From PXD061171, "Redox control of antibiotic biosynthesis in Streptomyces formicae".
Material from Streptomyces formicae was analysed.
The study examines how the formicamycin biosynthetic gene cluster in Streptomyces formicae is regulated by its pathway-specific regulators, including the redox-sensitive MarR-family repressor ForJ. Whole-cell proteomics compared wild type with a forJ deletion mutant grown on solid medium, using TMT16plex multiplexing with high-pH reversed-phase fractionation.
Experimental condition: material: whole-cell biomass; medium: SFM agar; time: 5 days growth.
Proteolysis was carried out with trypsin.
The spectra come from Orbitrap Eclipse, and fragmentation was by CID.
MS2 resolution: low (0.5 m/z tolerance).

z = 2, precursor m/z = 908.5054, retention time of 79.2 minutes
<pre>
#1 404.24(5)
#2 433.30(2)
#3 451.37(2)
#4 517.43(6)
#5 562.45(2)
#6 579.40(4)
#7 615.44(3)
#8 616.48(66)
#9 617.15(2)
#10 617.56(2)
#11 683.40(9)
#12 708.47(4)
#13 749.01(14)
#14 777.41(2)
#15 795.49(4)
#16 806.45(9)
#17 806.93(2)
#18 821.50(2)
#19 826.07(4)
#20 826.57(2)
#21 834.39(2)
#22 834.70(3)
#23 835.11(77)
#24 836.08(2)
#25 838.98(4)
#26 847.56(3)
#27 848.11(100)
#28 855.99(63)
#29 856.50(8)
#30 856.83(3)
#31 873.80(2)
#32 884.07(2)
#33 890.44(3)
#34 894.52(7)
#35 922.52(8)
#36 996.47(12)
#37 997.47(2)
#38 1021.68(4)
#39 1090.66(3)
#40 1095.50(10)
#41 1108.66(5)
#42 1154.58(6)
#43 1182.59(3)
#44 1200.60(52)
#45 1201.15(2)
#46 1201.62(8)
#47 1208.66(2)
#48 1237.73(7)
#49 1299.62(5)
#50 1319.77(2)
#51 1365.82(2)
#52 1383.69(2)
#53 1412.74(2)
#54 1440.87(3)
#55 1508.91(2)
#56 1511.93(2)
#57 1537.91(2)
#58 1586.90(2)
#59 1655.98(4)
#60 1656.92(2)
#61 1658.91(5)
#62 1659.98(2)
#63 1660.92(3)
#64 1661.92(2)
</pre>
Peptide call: [+304.2071]-VIVPPNTEGTALDVS
Certainty: probable, 85%
Formula: C74[13C]7H135N17[15N]2O27
Calculated monoisotopic mass: 1814.9950 Da
Precursor error: +0.7 ppm
Intensity explained: 25%
Cleavages seen: 5 of 14
Protein: Putative secreted protein (KY5_0310c, A0A291Q1F6)
Neutral mass: 1814.996 Da
Termini: one end was not made by the enzyme
Order not fixed by the main ion series: P4-E8, G9-A11, L12-S15
Fragment ions:
ion	m/z
b1	404.24
y4	433.30
b2	517.43
b3	616.48
b8	1154.58
y12-18	1182.59
y12	1200.60
y13	1299.62
b11-18	1365.82
b11	1383.69